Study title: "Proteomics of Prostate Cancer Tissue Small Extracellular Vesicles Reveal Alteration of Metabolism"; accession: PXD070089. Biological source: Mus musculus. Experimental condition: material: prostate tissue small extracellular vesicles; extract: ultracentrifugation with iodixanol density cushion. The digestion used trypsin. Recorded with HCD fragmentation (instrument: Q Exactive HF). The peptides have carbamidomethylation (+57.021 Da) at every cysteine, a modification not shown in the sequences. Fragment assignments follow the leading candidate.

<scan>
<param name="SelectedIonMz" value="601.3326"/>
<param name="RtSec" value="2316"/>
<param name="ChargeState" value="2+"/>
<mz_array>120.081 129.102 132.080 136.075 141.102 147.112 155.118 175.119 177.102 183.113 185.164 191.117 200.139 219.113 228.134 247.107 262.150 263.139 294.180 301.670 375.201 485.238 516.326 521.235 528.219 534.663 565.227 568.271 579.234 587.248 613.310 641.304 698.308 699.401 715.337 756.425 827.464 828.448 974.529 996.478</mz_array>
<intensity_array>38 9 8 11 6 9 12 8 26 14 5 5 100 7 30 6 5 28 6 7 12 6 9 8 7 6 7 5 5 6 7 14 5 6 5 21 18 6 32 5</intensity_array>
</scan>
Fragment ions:
- 120.081: imm. F
- 129.102: y1-H2O+
- 147.112: y1+
- 191.117: internal-FA-CO
- 200.139: a2+
- 219.113: internal-FA
- 228.134: b2+
- 375.201: b3+
- 699.401: y6+
- 756.425: y7+
- 827.464: y8+
- 974.529: y9+
Leading candidate: NIFAGPENVIK
Match confidence: 0.99
Alternative assignments: none close
Mods: none; Chemical formula: C55H88N14O16; Theoretical neutral mass: 1200.6503 Da; Mass error: +0.3 ppm; Cleavages seen: 5 of 10; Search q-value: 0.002; Protein match: Serine protease inhibitor kazal-like protein, minor form (Spinkl, Q8CEK3); Location: 25-35; Order not fixed by the main ion series: N1-I2, P6-I10